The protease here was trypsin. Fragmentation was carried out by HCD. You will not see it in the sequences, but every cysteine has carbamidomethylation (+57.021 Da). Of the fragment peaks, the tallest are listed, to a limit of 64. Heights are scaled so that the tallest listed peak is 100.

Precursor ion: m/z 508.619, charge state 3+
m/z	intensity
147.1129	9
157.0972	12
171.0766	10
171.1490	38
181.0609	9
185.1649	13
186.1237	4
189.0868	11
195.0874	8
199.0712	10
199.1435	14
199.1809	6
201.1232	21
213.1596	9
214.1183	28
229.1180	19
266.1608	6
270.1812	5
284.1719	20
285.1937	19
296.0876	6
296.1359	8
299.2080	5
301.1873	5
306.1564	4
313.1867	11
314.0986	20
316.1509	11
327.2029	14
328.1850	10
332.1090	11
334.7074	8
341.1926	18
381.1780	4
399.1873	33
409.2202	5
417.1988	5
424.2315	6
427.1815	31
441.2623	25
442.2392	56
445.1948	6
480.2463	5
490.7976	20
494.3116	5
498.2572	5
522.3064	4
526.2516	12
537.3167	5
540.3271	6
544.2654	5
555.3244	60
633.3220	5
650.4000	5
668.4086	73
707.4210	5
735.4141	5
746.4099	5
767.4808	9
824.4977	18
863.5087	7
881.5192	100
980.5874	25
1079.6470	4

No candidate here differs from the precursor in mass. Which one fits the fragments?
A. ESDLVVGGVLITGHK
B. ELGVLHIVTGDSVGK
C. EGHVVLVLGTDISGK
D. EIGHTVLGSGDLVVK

A - ESDLVVGGVLITGHK. The matched b and y ions number 18 for A, 1 for B, 1 for C and 1 for D.

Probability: 0.99
Matched peaks:
| m/z | ion |
|---|---|
| 147.1129 | y1 |
| 284.1719 | y2 |
| 341.1926 | y3 |
| 442.2392 | y4 |
| 555.3244 | y5 |
| 668.4086 | y6 |
| 334.7074 | y6^2 |
| 767.4808 | y7 |
| 824.4977 | y8 |
| 881.5192 | y9 |
| 441.2623 | y9^2 |
| 980.5874 | y10 |
| 490.7976 | y10^2 |
| 1079.6470 | y11 |
| 540.3271 | y11^2 |
| 332.1090 | b3 |
| 445.1948 | b4 |
| 544.2654 | b5 |
| 266.1608 | y2-H2O |
| 424.2315 | y4-H2O |
| 537.3167 | y5-H2O |
| 650.4000 | y6-H2O |
| 863.5087 | y9-H2O |
| 199.0712 | b2-H2O |
| 314.0986 | b3-H2O |
| 427.1815 | b4-H2O |
| 526.2516 | b5-H2O |
| 189.0868 | a2 |
| 417.1988 | a4 |
| 157.0972 | int. VG |
| 171.1490 | int. VV-CO |
| 185.1649 | int. LV-CO |
| 195.0874 | int. GH |
| 199.1435 | int. VV |
| 201.1232 | int. DL-CO |
| 213.1596 | int. LV |
| 214.1183 | int. VGG |
| 229.1180 | int. DL |
| 270.1812 | int. GVL |
| 296.1359 | int. TGH |
| 313.1867 | int. VVGG |
| 316.1509 | int. SDL |
| 327.2029 | int. GGVL |
| 328.1850 | int. DLV |
| 409.2202 | int. ITGH |